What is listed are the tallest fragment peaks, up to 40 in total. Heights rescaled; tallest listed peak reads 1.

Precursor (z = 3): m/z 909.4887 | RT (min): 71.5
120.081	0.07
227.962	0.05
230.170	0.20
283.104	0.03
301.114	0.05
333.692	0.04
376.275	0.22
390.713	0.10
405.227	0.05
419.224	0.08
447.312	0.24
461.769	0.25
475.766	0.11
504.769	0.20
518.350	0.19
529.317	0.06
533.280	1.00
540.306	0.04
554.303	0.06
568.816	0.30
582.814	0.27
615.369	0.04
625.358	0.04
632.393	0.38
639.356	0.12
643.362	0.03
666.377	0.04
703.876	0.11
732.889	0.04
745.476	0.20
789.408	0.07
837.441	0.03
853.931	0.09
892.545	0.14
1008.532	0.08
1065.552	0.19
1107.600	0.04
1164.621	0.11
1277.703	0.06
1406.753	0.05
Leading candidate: unassigned

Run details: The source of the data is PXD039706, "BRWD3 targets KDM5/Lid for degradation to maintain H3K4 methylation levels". Sample: Drosophila melanogaster. Proteolysis was carried out with trypsin. The fragmentation method was HCD, and the measurements were made on Orbitrap Fusion.